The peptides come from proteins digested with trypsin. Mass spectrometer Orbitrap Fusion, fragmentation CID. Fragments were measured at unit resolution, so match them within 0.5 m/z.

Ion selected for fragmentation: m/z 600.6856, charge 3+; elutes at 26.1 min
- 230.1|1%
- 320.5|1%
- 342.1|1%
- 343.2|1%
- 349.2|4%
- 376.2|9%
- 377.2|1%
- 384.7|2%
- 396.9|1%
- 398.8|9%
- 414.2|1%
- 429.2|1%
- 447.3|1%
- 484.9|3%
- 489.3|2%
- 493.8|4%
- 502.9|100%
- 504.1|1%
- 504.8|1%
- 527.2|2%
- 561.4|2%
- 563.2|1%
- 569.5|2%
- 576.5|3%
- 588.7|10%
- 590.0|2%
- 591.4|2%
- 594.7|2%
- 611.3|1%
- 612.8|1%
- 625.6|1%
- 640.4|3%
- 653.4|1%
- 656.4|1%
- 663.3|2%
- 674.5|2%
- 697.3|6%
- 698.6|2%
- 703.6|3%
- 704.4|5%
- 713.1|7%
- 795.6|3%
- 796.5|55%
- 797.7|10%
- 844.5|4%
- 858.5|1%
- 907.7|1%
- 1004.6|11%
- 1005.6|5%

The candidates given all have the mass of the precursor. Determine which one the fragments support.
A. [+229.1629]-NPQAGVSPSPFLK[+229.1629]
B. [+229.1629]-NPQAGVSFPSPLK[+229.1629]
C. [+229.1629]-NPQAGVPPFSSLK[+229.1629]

C

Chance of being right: 99%
Matched peaks: {"y7++": 502.9, "b6": 796.5, "y7": 1004.6, "b6 isotope": 797.7, "b6++": 398.8, "y1": 376.2, "b12++": 713.1, "b5": 697.3, "y7 isotope": 1005.6, "y7-H2O++": 493.8, "y3": 576.5, "b4": 640.4, "y2": 489.3, "y4": 663.3, "y1 isotope": 377.2}